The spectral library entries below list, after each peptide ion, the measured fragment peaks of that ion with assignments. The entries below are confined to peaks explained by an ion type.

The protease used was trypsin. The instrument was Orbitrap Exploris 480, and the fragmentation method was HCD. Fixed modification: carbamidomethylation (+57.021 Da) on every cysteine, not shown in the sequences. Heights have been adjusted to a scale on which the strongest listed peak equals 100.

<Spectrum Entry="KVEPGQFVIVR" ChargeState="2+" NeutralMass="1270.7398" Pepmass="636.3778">
<m_z>120.081 158.092 175.119 186.087 200.176 201.123 210.160 211.109 211.144 228.171 229.118 257.161 274.188 283.140 329.218 339.203 340.185 357.213 383.191 387.271 430.209 458.274 486.340 529.275 627.371 627.865 633.408 642.362 761.466 801.463 818.487 898.515 915.540 1026.573 1044.585 1143.651</m_z>
<i>4 2 11 4 3 3 4 1 3 5 3 1 3 5 2 12 2 15 1 7 3 6 6 3 1 2 10 2 3 2 9 3 100 6 38 19</i>
<ann>"immonium F" "y1-NH3" "y1" "int. GQ" "a2" "int. VE-CO" "b2-H2O" "int. VE-H2O" "b2-NH3" "b2" "int. VE" "y2-NH3" "y2" "int. PGQ" "a3" "b3-H2O" "b3-NH3" "b3" "int. VEPG" "y3" "int. PGQF" "y8 2+" "y4" "int. PGQFV" "precursor-H2O 2+" "precursor-NH3 2+" "y5" "int. PGQFVI" "y6" "y7-NH3" "y7" "y8-NH3" "y8" "y9-H2O" "y9" "y10"</ann>
</Spectrum>
Assignment confidence: confident